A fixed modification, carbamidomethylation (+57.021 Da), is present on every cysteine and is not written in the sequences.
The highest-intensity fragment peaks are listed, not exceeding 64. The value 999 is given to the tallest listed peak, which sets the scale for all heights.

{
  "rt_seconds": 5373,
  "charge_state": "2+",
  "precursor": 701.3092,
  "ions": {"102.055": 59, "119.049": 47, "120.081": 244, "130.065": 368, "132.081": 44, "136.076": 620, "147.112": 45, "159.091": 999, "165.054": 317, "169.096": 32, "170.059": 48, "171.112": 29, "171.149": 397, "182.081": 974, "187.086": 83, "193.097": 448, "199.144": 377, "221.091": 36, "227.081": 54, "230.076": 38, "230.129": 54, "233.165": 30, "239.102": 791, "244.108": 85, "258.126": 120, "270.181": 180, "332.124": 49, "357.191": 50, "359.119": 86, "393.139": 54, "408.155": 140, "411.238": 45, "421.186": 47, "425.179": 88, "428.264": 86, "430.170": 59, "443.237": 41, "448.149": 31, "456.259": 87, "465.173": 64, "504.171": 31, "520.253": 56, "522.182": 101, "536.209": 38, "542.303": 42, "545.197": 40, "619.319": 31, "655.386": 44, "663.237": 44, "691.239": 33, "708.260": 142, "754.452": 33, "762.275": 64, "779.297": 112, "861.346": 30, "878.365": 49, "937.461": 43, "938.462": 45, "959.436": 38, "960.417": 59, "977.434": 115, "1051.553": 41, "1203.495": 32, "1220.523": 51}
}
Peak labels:
y1: 182.08
y2: 239.10
y3: 425.18
b2: 199.14
b3: 270.18
b4: 456.26
b5: 619.32
b8: 977.43
b10: 1220.52
y2-18: 221.09
y4-18: 536.21
a2: 171.15
a4: 428.26
int(VA): 171.11
int(DN): 230.08
int(AW-28): 230.13
int(WG): 244.11
int(AW): 258.13
int(VAW): 357.19
int(DNE): 359.12
int(YDN): 393.14
int(AWY): 421.19
int(NEW): 430.17
int(WYD): 465.17
int(VAWY): 520.25
int(YDNE): 522.18
int(DNEW): 545.20
immonium E: 102.06
immonium Y: 136.08
immonium W: 159.09
Possible identities:
* VVAWYDNEWGY	almost certain, 99%
Modifications: none
Molecular formula: C68H84N14O19
Monoisotopic mass: 1400.6037 Da
Precursor mass error: +0.1 ppm
Explained intensity: 66%
Bonds covered: 7 of 10
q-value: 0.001
Precursor neutral mass: 1400.604 Da
Termini: one end was not made by the enzyme

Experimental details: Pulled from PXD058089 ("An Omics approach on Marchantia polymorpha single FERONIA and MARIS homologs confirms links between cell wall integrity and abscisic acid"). The sample derives from Marchantia polymorpha. Sample conditions: run type: fraction series; material: thallus with rhizoids; pooled conditions: Tak-1, Tak-2, Mpfer-1, Mpmri-1; extract: strong cation exchange fractionation; fraction: SCX fraction 5. The proteins had been digested by trypsin. These are HCD spectra acquired on Q Exactive Plus.